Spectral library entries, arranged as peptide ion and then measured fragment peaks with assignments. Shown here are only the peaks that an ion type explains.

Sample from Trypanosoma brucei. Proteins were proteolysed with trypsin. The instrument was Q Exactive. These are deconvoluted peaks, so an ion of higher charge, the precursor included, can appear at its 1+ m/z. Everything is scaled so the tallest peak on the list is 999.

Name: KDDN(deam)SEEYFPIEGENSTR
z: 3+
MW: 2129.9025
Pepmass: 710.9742
mass	Abundance	Annotation
102.055	113	immonium E
120.081	900	immonium F
136.076	999	immonium Y
175.119	276	y1
183.149	389	int(PI-CO)
211.145	176	int(PI)
244.093	46	int(EN)
340.188	107	int(PIE)
363.199	83	y3
474.183	46	b4
477.241	52	y4
501.747	224	y9++
792.349	477	y7
819.303	217	b7
905.430	309	y8
964.356	52	b8-H2O
982.365	322	b8
1002.479	939	y9
1111.421	48	b9-H2O
1129.433	374	b9
Chance of being right: 0.95

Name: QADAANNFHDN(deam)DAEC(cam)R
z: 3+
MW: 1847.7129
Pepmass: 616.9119
mass	Abundance	Annotation
101.072	125	a1
110.072	471	immonium H
120.081	233	immonium F
158.093	43	y1-NH3
159.077	139	int(AD-CO)
172.108	179	a2
175.119	74	y1
182.093	138	b2-H2O
183.077	252	b2-NH3
186.087	48	int(AN)
187.072	127	int(AD)
200.103	99	b2
229.094	77	int(NN)
253.094	86	int(HD)
258.109	50	int(ADA)
285.134	49	int(FH)
297.120	89	b3-H2O
298.103	507	b3-NH3
300.130	48	int(ANN)
318.123	56	y2-NH3
335.150	396	y2
368.160	56	b4-H2O
369.141	292	b4-NH3
439.195	53	b5-H2O
464.193	46	y3
535.230	517	y4
553.237	94	b6-H2O
631.233	63	y10-NH3++
650.256	562	y5
667.279	254	b7-H2O
723.769	131	y12-NH3++
748.261	48	y6-NH3
765.284	559	y6
814.348	222	b8-H2O
880.311	709	y7
1017.372	999	y8
1066.433	110	b10-H2O
1164.439	234	y9
1181.458	65	b11-H2O
1278.483	190	y10
1296.489	62	b12-H2O
1375.496	190	y11-NH3
1392.524	459	y11
1463.563	611	y12
1517.576	99	y13-NH3
1534.596	218	y13
1632.600	145	y14-NH3
1649.631	331	y14
1720.653	82	y15
Chance of being right: 0.99